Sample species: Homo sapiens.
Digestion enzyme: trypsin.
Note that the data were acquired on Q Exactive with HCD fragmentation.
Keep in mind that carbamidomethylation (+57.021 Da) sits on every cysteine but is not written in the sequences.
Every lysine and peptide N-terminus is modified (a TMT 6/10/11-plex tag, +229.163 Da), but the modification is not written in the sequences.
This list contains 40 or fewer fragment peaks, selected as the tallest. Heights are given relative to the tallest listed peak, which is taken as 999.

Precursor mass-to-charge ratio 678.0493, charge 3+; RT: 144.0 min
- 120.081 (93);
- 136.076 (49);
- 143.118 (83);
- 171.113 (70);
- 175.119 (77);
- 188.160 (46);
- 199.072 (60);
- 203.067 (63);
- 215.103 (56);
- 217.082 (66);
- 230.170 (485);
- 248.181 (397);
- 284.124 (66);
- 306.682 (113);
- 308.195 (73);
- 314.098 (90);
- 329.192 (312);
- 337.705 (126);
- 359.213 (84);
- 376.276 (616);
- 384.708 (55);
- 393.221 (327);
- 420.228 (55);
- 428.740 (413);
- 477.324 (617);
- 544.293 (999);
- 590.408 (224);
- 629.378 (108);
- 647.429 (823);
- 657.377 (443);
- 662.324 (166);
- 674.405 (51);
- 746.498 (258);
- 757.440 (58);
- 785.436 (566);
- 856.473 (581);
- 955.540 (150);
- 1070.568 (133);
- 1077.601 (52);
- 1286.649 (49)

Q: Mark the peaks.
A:
376.276	y_1 +K
477.324	y_2 +T
590.408	y_3 +L
647.429	y_4 +G
746.498	y_5 +V
1077.601	y_8 +DSE
359.213	b_1 +E
544.293	b_3 +AN
657.377	b_4 +I
785.436	b_5 +Q
856.473	b_6 +A
955.540	b_7 +V
1070.568	b_8 +D
1286.649	b_10 +SE
629.378	a_4
757.440	a_5
143.118	int AV-CO
171.113	int AV
199.072	int SE-H2O
203.067	int DS
215.103	int VD
217.082	int SE
230.170	cleaved tag

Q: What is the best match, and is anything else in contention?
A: EANIQAVDSEVGLTK (99%)

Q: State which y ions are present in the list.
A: y1, y2, y3, y4, y5 and y8.

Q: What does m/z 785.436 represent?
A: The ion b_5 gives the peak at m/z 785.436; it corresponds to the first 5 residues (EANIQ), charge 1+.